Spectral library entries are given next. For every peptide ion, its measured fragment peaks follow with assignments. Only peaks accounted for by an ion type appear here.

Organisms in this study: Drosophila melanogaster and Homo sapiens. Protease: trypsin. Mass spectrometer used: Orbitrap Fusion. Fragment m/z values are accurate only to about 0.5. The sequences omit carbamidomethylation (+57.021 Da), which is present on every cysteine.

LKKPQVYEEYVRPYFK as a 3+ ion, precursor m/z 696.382
    129.12 / 999 [y1-H2O]
    859.56 / 638 [y13++]
    923.65 / 263 [y14++]
    485.26 / 159 [b8-NH3++ or b8-H2O++]
    242.18 / 154 [b2]
    659.04 / 97 [y15+++]
    147.09 / 77 [y1]
    136.06 / 76 [Y immonium]
    972.39 / 58 [y7]
    120.08 / 56 [F immonium]
    554.20 / 51 [y4]
    1101.48 / 47 [y8]
    973.36 / 45 [y7 iso1]
    370.25 / 42 [b3]
    710.27 / 40 [y5]
    809.38 / 38 [y6]
    897.57 / 38 [b14++]
    294.10 / 34 [y2]
    767.54 / 25 [b12++]
Match confidence: very high

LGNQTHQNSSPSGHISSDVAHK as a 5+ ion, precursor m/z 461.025
    129.08 / 999 [y1-H2O]
    617.85 / 839 [y12++]
    743.29 / 526 [y7]
    355.15 / 452 [y3]
    147.12 / 421 [y1]
    266.17 / 399 [y2-H2O]
    454.14 / 391 [y4]
    284.21 / 387 [y2]
    110.20 / 377 [H immonium]
    171.13 / 324 [b2]
    379.97 / 316 [y11+++]
    447.20 / 284 [b8++]
    569.36 / 272 [y5]
    661.49 / 220 [y13++]
    514.19 / 168 [b5]
    714.31 / 162 [b14-H2O++]
Match confidence: very high

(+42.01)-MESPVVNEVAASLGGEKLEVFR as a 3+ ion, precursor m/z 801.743
    1007.68 / 999 [y19++]
    672.06 / 813 [y19+++]
    174.01 / 681 [b1]
    738.40 / 602 [y14++]
    303.04 / 586 [b2]
    1051.19 / 540 [y20++]
    688.97 / 525 [y13++]
    120.09 / 389 [F immonium]
    1034.41 / 354 [y9]
    146.05 / 293 [a1]
    1035.41 / 279 [y9 iso1]
    487.15 / 276 [b4]
    977.33 / 271 [y8]
    1147.73 / 251 [y10]
    701.31 / 250 [y20+++]
    1148.65 / 227 [y10 iso1]
Match confidence: very high

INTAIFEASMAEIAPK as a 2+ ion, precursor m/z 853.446
    1193.52 / 999 [y11]
    400.17 / 638 [b4]
    382.18 / 594 [b4-H2O]
    244.13 / 592 [y2]
    228.15 / 587 [b2]
    846.31 / 571 [y8]
    1194.46 / 501 [y11 iso1]
    315.13 / 420 [y3]
    1046.42 / 403 [y10]
    329.16 / 401 [b3]
    311.11 / 396 [b3-H2O]
    129.12 / 389 [y1-H2O]
    917.34 / 376 [y9]
    120.11 / 356 [F immonium]
    844.27 / 338 [precursor-H2O++]
    628.25 / 298 [y6]
    147.06 / 230 [y1]
    1047.32 / 229 [y10 iso1]
    428.20 / 200 [y4]
    227.09 / 191 [y2-NH3]
    226.15 / 190 [y2-H2O]
    297.10 / 190 [y3-H2O]
    485.17 / 187 [a5]
    372.10 / 186 [a4]
Match confidence: very high

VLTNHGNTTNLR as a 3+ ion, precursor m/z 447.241
    456.70 / 999 [y8++]
    775.30 / 734 [y7]
    185.11 / 588 [a2]
    343.01 / 456 [y9+++]
    175.09 / 448 [y1]
    564.36 / 418 [y10++]
    110.25 / 333 [H immonium]
    776.30 / 271 [y7 iso1]
    388.23 / 267 [y7++]
    503.23 / 209 [y4]
    213.09 / 187 [b2]
    604.36 / 182 [y5]
    513.99 / 173 [y9++]
    718.31 / 172 [y6]
Match confidence: very high